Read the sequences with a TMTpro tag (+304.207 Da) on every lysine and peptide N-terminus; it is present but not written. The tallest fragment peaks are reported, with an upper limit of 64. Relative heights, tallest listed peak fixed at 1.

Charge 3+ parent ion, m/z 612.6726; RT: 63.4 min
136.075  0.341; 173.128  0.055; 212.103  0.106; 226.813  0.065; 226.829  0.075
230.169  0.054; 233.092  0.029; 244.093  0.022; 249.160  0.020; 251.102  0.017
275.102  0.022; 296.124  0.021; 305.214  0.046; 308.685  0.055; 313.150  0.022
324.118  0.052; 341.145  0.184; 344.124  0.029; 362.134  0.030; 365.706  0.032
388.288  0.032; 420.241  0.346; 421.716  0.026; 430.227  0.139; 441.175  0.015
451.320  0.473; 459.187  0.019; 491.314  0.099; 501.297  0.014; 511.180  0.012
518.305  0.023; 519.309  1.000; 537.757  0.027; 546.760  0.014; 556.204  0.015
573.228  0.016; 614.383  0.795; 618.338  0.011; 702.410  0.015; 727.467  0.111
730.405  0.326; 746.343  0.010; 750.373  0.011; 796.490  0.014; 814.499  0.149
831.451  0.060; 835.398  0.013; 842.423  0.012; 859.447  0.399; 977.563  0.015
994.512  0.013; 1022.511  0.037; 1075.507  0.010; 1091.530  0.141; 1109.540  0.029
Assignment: DVPNEYSIYK 0.99
Molecular formula: C72[13C]14H132N14[15N]4O25
Monoisotopic mass: 1834.9962 Da
Error: -0.1 ppm
Matched intensity: 84%
Bond coverage: 8 of 9
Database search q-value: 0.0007
Residues the ladder does not order: P3-N4
What each peak is: 136.075: imm Y, 212.103: internal PN, 233.092: internal YS-H2O, 244.093: internal NE, 251.102: internal YS, 305.214: cleaved tag, 341.145: internal PNE, 420.241: b1, 451.320: y1, 491.314: a2, 501.297: b2-H2O, 519.309: b2, 614.383: y2, 702.410: a4, 727.467: y3, 730.405: b4, 796.490: y4-H2O, 814.499: y4, 831.451: a5, 842.423: b5-NH3, 859.447: b5, 977.563: y5, 994.512: a6, 1022.511: b6, 1091.530: b7-H2O, 1109.540: b7

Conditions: The proteins had been digested by trypsin. Acquisition instrument: Orbitrap Fusion Lumos.